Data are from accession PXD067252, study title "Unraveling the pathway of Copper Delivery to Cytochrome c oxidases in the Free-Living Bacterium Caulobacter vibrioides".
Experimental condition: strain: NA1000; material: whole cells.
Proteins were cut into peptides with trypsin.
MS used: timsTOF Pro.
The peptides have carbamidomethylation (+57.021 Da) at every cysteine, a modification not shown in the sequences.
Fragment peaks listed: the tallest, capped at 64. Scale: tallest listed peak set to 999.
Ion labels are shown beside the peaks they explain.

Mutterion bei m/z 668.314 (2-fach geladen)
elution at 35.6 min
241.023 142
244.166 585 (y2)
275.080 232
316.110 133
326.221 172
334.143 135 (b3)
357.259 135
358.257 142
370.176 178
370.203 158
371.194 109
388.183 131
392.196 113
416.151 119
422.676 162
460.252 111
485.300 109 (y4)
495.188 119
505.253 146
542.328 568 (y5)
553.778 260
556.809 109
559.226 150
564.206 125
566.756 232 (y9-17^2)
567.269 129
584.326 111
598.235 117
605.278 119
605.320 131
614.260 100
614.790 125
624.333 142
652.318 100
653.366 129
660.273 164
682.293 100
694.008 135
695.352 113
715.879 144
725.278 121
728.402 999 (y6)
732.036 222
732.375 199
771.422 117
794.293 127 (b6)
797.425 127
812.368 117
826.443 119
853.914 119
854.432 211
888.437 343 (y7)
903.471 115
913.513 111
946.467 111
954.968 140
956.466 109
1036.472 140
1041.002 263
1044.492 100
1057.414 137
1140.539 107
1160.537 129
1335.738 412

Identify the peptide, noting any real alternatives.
{"GEFNCWGQLPK": "99%"}

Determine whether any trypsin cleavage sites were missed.
None.

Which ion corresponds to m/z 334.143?
You are looking at b3 at m/z 334.143, which corresponds to the first 3 residues (GEF), charge 1+.